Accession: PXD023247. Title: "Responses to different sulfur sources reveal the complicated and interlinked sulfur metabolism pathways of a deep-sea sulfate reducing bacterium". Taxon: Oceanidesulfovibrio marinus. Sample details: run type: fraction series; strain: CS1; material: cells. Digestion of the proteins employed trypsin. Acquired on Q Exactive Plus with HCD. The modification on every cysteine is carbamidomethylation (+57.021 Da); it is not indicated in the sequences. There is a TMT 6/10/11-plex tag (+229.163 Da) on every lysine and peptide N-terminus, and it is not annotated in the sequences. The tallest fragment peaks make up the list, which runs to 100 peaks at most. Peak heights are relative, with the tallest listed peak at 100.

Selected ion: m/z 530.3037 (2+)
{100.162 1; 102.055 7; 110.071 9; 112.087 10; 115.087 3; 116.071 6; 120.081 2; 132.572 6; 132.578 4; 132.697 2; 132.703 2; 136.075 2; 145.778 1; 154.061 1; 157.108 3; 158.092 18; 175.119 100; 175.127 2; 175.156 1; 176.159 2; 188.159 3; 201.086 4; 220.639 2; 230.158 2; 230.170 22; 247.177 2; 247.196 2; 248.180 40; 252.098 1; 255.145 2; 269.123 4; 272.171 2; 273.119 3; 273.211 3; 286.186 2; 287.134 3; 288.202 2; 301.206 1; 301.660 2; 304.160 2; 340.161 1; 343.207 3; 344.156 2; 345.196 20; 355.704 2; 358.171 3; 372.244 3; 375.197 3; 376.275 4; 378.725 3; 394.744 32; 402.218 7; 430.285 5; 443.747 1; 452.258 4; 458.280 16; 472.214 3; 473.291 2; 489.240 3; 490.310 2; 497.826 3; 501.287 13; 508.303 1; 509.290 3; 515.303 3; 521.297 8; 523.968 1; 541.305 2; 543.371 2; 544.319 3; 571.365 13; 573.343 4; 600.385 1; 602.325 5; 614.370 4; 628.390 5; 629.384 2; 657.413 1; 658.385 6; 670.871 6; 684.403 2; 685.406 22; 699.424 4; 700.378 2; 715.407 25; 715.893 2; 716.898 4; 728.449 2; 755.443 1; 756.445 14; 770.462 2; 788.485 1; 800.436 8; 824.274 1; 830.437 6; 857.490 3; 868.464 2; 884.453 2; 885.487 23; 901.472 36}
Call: DLLNAER (firm, 99%)
Mods: only the fixed ones | Theoretical neutral mass: 1058.5923 Da | Share of listed intensity explained: 52% | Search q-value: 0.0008
Interpreted peaks: 175.119 y1, 304.160 y2, 375.197 y3, 489.240 y4, 602.325 y5, 715.407 y6, 345.196 b1, 458.280 b2, 571.365 b3, 685.406 b4, 756.445 b5, 885.487 b6, 157.108 y1-H2O, 158.092 y1-NH3, 287.134 y2-NH3, 358.171 y3-NH3, 472.214 y4-NH3, 868.464 b6-NH3, 430.285 a2, 543.371 a3, 657.413 a4, 728.449 a5, 857.490 a6, 521.297 p-H2O²⁺, 201.086 AE internal, 102.055 Imm-E, 112.087 Imm-R-NH3, 230.170 tag ion